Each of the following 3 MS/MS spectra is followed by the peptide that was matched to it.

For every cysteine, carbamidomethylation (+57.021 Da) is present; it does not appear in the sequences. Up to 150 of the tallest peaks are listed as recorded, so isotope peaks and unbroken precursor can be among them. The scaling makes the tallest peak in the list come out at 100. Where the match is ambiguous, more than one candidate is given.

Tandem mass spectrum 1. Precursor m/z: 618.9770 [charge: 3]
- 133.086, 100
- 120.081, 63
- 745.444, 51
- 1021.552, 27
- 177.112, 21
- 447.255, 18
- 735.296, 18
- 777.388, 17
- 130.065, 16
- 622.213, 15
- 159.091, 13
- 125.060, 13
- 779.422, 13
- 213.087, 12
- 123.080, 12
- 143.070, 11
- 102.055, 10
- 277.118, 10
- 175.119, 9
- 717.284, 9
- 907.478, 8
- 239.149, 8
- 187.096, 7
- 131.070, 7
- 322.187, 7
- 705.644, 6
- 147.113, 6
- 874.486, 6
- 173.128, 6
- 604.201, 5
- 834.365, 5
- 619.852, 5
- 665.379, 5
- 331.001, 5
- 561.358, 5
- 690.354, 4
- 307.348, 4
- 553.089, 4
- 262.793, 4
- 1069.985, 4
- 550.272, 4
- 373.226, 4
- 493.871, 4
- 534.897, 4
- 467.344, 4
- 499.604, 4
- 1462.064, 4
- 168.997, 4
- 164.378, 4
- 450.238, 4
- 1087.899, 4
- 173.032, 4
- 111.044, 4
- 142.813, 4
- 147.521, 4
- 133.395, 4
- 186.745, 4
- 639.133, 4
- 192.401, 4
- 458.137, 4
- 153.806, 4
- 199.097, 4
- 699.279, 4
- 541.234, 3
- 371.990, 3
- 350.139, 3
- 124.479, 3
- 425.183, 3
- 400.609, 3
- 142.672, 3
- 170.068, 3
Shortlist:
- M(+15.99)GSDSGALVFEPSTVTIK (0.90)
Labelled peaks: [(120.081, "Imm-F"), (745.444, "y7"), (1021.552, "y9"), (735.296, "b8"), (622.213, "b7"), (102.055, "Imm-E"), (717.284, "b8-18"), (147.113, "y1"), (874.486, "y8"), (604.201, "b7-18"), (834.365, "b9"), (561.358, "y5"), (373.226, "y7^2+")]

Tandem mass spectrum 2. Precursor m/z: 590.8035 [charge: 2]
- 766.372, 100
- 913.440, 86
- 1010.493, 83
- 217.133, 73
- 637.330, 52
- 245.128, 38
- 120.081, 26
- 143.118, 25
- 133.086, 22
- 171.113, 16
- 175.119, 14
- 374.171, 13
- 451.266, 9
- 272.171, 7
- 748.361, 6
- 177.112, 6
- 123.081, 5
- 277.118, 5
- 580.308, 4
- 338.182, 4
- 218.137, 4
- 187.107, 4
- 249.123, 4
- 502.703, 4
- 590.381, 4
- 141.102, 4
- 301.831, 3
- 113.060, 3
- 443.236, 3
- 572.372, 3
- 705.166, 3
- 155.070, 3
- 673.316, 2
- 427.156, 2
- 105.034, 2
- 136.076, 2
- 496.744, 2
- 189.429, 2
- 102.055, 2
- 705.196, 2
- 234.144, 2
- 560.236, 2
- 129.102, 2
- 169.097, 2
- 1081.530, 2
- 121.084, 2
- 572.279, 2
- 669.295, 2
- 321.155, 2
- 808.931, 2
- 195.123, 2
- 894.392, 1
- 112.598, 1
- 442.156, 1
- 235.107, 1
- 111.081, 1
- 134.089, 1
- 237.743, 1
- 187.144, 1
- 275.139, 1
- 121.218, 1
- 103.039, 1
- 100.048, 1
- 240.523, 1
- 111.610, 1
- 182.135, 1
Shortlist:
- VAPFEGELYR (0.99)
Labelled peaks: [(766.372, "y6"), (913.440, "y7"), (1010.493, "y8"), (217.133, "int PF-28"), (637.330, "y5"), (245.128, "int PF"), (120.081, "Imm-F"), (143.118, "a2"), (171.113, "b2"), (175.119, "y1"), (374.171, "int PFE"), (451.266, "y3"), (748.361, "y6-18"), (277.118, "int FE"), (580.308, "y4"), (338.182, "y2"), (218.137, "int PF-28 M+1"), (249.123, "int FE-28"), (141.102, "int AP-28"), (673.316, "int PFEGEL"), (136.076, "Imm-Y"), (496.744, "y8-18^2+"), (102.055, "Imm-E"), (560.236, "int PFEGE"), (169.097, "int AP"), (1081.530, "y9"), (121.084, "Imm-F M+1"), (321.155, "y2-17")]

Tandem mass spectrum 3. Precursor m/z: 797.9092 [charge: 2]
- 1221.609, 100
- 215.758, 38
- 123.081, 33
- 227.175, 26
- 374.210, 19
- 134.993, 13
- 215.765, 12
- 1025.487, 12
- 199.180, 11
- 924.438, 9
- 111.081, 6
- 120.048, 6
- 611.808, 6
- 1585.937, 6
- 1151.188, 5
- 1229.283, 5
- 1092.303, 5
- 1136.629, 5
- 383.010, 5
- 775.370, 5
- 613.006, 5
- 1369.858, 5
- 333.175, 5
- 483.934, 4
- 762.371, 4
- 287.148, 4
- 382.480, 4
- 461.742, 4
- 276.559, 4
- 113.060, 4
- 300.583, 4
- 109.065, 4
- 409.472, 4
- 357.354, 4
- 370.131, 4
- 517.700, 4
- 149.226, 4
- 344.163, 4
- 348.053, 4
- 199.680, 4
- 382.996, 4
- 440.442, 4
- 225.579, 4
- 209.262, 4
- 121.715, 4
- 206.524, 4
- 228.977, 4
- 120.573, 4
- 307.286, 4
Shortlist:
- ILM(+15.99)PVTNSGYGIGEK (0.90)
Labelled peaks: [(1221.609, "y12"), (227.175, "b2"), (374.210, "b3"), (1025.487, "y10"), (199.180, "a2"), (924.438, "y9"), (333.175, "y3"), (344.163, "int M(+15.99)PV")]

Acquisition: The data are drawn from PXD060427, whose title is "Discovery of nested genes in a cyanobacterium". Sample from Synechocystis sp. PCC 6803. The study combined ribosome profiling and deep proteomics to identify nested genes in the cyanobacterium Synechocystis sp. PCC 6803. FLAG-tagged proteins, including nested-gene products and their host-gene products, with sfGFP-FLAG as control, were expressed from a rhamnose-inducible plasmid and subjected to anti-FLAG co-immunoprecipitation in triplicate. High-density culture, rhamnose induction 24 h, bead lysis, DDM solubilisation, anti-FLAG M2 co-IP, FLAG peptide elution; Lys-C/trypsin digestion, StageTip cleanup; EASY-nLC 1200 C18 36 min gradient, Q Exactive HF DDA top7 HCD. Peptides were produced with trypsin as the protease. For these measurements the instrument was Q Exactive HF. Peaks come from MaxQuant's processed lists, in which most multiply charged fragments are given as 1+.